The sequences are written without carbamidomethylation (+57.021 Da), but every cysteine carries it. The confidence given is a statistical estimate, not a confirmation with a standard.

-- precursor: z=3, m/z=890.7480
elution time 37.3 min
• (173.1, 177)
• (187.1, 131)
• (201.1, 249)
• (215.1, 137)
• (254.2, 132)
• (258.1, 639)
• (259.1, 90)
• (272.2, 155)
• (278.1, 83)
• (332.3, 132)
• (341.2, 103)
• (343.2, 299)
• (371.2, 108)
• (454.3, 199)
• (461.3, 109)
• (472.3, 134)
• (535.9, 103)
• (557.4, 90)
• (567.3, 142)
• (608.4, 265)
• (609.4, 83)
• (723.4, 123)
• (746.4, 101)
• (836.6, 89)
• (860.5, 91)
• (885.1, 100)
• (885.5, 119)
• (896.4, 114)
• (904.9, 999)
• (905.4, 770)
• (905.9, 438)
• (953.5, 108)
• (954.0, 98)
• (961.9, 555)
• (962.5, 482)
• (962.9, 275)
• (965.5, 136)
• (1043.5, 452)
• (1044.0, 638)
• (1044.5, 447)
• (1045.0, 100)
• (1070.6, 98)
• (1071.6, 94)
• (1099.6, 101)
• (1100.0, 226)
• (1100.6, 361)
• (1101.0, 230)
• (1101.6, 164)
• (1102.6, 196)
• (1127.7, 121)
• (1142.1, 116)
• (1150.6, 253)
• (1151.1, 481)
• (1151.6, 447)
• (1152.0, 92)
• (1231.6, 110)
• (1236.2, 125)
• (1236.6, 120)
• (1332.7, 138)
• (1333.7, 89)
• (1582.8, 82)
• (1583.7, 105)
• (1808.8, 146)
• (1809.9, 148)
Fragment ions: 332.3: y3+ | 461.3: y4+ | 608.4: y5+ | 723.4: y6+ | 836.6: y7+ | 965.5: y8+ | 1102.6: y9+ | 1231.6: y10+ | 1332.7: y11+ | 1582.8: y13+ | 1808.8: y15+ | 904.9: y15++ | 961.9: y16++ | 1043.5: y17++ | 1100.0: y18++ | 1150.6: y19++ | 201.1: b2+ | 258.1: b3+ | 371.2: b4+ | 472.3: b5+ | 454.3: b5-H2O+ | 567.3: b6-H2O+ | 1070.6: b10-H2O+ | 173.1: a2+ | 343.2: a4+ | 557.4: a6+ | 885.1: parent-H2O+++ | 609.4: y5+ isotope | 1333.7: y11+ isotope | 1809.9: y15+ isotope
Possible peptides:
1) AEGLTLYNPESYTEHEIDFENAK [0.99]
Formula: C118H172N28O43
Monoisotopic mass: 2669.2133 Da
Precursor error: +3.3 ppm
Explained intensity: 47%
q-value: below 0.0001
Observed mass: 2669.222 Da

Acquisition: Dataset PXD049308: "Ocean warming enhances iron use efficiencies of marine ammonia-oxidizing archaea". This one is from Nitrosopumilus maritimus SCM1. Digestion protease: trypsin. The instrument was Orbitrap Fusion. Fragments were measured at unit resolution, so match them within 0.5 m/z.